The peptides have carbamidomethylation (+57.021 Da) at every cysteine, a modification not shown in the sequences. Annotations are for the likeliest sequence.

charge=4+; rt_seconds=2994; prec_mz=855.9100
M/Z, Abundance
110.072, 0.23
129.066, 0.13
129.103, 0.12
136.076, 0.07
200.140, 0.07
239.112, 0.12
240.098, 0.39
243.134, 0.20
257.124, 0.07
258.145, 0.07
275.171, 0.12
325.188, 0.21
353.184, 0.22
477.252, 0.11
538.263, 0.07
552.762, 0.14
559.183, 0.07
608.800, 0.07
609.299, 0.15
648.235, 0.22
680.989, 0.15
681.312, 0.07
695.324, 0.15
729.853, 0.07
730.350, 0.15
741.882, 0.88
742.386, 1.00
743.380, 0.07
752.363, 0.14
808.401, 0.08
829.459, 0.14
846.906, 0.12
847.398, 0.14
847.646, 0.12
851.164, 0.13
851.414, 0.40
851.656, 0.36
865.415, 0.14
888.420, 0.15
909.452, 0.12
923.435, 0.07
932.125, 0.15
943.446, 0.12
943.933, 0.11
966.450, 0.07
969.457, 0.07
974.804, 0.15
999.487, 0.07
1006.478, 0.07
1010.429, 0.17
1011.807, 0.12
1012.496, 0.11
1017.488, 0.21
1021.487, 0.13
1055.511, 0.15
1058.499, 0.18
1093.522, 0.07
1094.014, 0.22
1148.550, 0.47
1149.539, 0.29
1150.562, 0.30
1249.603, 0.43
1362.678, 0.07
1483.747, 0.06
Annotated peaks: 110.072 (imm(H)), 129.103 (y1-H2O), 239.112 (b2-H2O), 240.098 (b2-NH3), 243.134 (int(IE)), 257.124 (b2), 258.145 (y2-NH3), 275.171 (y2), 353.184 (b3-NH3), 477.252 (y4), 552.762 (b9-NH3^2), 608.800 (b10-H2O^2), 609.299 (b10-NH3^2), 695.324 (y6), 808.401 (y7), 851.414 (y15^2), 851.656 (p-NH3^4), 909.452 (b24^3), 923.435 (y8), 943.933 (y17^2), 966.450 (b8-H2O), 974.804 (y26^3), 1021.487 (b18-NH3^2), 1055.511 (y28^3), 1058.499 (y19^2), 1094.014 (y20^2), 1148.550 (y10), 1150.562 (y21^2), 1249.603 (y11), 1362.678 (y12)
Match: QQIEELENHLATQANN(deam)SHITPQDLSMAMQK
Assignment confidence: low, 40%
Not ruled out: QQIEELENHLATQ(deam)ANNSHITPQDLSMAMQK - very low, 30%; QQIEELENHLATQAN(deam)NSHITPQDLSMAMQK - very low, 25%
Too few site-determining ions to place the modification firmly.
Organism: Homo sapiens

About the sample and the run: Sample: Homo sapiens. The peptides come from proteins digested with trypsin. Fragmentation used: HCD.